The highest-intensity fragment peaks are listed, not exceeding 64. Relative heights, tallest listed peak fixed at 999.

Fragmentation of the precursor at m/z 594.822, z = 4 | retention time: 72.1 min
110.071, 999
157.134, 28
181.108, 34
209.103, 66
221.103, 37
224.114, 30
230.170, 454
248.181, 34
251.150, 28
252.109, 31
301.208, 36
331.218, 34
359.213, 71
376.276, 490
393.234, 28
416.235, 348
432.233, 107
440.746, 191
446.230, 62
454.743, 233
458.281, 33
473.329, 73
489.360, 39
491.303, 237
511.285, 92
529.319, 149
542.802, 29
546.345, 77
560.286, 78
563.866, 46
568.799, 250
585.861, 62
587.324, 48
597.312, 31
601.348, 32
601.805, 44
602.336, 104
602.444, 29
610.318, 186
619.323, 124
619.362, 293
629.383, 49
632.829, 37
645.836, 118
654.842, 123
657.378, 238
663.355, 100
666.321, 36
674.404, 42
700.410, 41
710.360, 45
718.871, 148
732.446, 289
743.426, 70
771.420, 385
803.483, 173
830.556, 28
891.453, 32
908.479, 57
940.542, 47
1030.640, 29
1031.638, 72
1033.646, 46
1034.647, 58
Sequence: (+229.16)-ADLQNHLDTAQHALQDK(+229.16), near certain
Modified residues: a TMT 6/10/11-plex tag on the N-terminus and a TMT 6/10/11-plex tag on K17
Intensity explained: 80%
Bonds covered: 16 of 16
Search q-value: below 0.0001
Peak assignments:
110.071, 999 Imm-H
157.134, 28 unknown
181.108, 34 internal HA-CO
209.103, 66 internal HA
221.103, 37 unknown
224.114, 30 internal NH-CO
230.170, 454 tag ion
248.181, 34 unknown
251.150, 28 internal HL
252.109, 31 internal NH
301.208, 36 b1
331.218, 34 unknown
359.213, 71 unknown
376.276, 490 y1
393.234, 28 unknown
416.235, 348 b2
432.233, 107 unknown
440.746, 191 unknown
446.230, 62 b6-NH3 2+
454.743, 233 b6 2+
458.281, 33 unknown
473.329, 73 unknown
489.360, 39 unknown
491.303, 237 y2
511.285, 92 b7 2+
529.319, 149 b3
542.802, 29 unknown
546.345, 77 unknown
560.286, 78 b8-NH3 2+
563.866, 46 unknown
568.799, 250 b8 2+
585.861, 62 unknown
587.324, 48 unknown
597.312, 31 unknown
601.348, 32 y3-H2O
601.805, 44 unknown
602.336, 104 y3-NH3
602.444, 29 unknown
610.318, 186 b9-H2O 2+
619.323, 124 b9 2+
619.362, 293 y3
629.383, 49 a4
632.829, 37 unknown
645.836, 118 b10-H2O 2+
654.842, 123 b10 2+
657.378, 238 b4
663.355, 100 unknown
666.321, 36 unknown
674.404, 42 unknown
700.410, 41 unknown
710.360, 45 b11-NH3 2+
718.871, 148 b11 2+
732.446, 289 y4
743.426, 70 a5
771.420, 385 b5
803.483, 173 y5
830.556, 28 unknown
891.453, 32 b6-NH3
908.479, 57 b6
940.542, 47 y6
1030.640, 29 unknown
1031.638, 72 unknown
1033.646, 46 unknown
1034.647, 58 unknown

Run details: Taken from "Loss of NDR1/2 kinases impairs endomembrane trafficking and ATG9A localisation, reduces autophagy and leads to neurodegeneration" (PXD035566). Sample from Mus musculus. The sample: strain: C57BL/6J background; material: hippocampus; time: postnatal day 20; extract: total proteome (phospho-enrichment flow-through), high-pH reversed-phase fraction; tmt mix: 5 control and 5 Ndr1/2 double knockout hippocampi; fraction: high-pH fraction 4. The protein sample was treated with trypsin for digestion. Instrument: Orbitrap Eclipse (fragmentation by HCD).